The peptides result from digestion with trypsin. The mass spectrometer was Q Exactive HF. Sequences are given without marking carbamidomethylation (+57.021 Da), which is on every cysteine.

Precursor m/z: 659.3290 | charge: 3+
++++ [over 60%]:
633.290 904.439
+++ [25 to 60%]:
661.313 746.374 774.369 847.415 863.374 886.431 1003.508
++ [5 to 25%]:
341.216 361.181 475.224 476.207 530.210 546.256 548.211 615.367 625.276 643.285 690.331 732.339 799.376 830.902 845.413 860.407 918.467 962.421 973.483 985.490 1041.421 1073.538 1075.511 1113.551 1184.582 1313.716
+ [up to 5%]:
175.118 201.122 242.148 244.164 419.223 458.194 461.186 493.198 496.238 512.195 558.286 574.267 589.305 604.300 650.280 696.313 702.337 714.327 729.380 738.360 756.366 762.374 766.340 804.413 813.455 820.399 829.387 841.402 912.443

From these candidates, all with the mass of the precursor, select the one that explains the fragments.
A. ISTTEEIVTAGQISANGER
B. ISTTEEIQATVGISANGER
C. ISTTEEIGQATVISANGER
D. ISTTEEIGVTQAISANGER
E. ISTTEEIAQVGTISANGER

E.

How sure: 99%
Peak identities: 175.118 y1; 201.122 b2; 361.181 y3; 458.194 y4-NH3; 461.186 internal-TTEE; 475.224 y4; 546.256 y5; 633.290 y6; 643.285 b6-H2O; 746.374 y7; 756.366 b7-H2O; 774.369 b7; 829.387 y16-NH3++; 845.413 b8; 847.415 y8; 886.431 y9-H2O; 904.439 y9; 973.483 b9; 985.490 y10-H2O; 1003.508 y10; 1113.551 y11-H2O; 1184.582 y12-H2O